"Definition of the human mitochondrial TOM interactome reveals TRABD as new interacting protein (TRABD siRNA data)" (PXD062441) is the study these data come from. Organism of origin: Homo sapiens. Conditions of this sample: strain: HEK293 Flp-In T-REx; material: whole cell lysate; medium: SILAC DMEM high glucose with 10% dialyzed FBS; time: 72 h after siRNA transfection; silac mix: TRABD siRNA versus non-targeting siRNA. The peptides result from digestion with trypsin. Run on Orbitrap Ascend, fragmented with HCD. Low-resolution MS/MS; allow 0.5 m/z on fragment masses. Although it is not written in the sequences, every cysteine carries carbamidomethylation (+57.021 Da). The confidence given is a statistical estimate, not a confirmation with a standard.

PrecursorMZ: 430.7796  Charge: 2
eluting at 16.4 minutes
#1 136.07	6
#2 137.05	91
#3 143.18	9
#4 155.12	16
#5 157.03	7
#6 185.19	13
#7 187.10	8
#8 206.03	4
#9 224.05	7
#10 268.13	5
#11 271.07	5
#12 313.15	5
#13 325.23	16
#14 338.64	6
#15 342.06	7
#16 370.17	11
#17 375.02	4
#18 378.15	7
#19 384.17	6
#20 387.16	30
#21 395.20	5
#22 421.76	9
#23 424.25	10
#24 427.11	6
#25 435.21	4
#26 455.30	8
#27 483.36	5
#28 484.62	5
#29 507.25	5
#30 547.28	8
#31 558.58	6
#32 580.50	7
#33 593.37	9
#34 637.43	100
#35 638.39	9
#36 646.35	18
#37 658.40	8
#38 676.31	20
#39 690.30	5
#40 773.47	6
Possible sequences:
  SK(+8)GGVVGIK(+8) (high, 99%)
Molecular formula: C25[13C]12H69N7[15N]4O11
Error: -1.8 ppm
Intensity explained: 61%
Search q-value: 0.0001
From protein: Fructose-bisphosphate aldolase A (ALDOA, P04075)
Location: 100-108
Protein's organism: Homo sapiens
Order not fixed by the main ion series: G4-V5
Annotated peaks: {"137.05": "y_1-H2O+", "155.12": "y_1+", "224.05": "b_2+", "268.13": "y_2+", "325.23": "y_3+", "387.16": "y_8++", "421.76": "p-H2O++", "424.25": "y_4+", "580.50": "y_6+", "593.37": "b_7+", "637.43": "y_7+", "638.39": "y_7+ isotope", "773.47": "y_8+"}